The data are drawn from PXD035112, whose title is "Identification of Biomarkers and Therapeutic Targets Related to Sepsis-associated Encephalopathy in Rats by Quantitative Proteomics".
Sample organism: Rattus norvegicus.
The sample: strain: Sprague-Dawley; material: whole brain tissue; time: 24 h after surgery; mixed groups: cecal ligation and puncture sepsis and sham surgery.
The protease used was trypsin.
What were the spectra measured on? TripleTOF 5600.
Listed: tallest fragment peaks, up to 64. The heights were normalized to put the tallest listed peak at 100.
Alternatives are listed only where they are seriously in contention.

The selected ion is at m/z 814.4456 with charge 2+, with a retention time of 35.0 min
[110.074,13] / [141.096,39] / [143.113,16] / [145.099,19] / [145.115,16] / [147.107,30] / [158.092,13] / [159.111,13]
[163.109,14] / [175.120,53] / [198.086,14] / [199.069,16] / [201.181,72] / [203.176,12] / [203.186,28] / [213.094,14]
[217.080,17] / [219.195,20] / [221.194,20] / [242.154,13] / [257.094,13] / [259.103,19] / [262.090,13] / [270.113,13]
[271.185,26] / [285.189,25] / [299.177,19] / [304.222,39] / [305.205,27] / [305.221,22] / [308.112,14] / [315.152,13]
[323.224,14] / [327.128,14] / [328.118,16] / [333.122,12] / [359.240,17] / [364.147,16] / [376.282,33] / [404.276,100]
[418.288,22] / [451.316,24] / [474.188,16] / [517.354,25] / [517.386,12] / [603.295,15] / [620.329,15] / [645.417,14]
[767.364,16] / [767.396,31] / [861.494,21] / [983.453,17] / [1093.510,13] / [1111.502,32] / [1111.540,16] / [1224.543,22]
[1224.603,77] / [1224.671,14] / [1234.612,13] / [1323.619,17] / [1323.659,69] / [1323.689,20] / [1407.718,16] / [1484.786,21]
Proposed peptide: [+304.2054]-VLQSEFC[+57.0215]TAIR
Est. probability: 99%
Chemical formula: C64[13C]7H118N19[15N]O21S
Monoisotopic mass: 1626.8706 Da
Precursor mass error: +3.7 ppm
Share of listed intensity explained: 37%
Cleavages seen: 7 of 10
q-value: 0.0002
Source protein: Protein lin-7 homolog A (Lin7a, Q9Z250)
Location: 56-66
Taxon: Rattus norvegicus
Ion assignments: {"y1": 175.120, "y3": 359.240, "y5": 620.329, "y6": 767.396, "y8": 983.453, "y9": 1111.502, "y10": 1224.603, "b1": 404.276, "b3": 645.417, "b5": 861.494, "y1-NH3": 158.092, "y5-NH3": 603.295, "y9-H2O": 1093.510, "b9-NH3": 1323.659, "a1": 376.282, "internal C[+57.0215]TA": 333.122, "internal SEF": 364.147}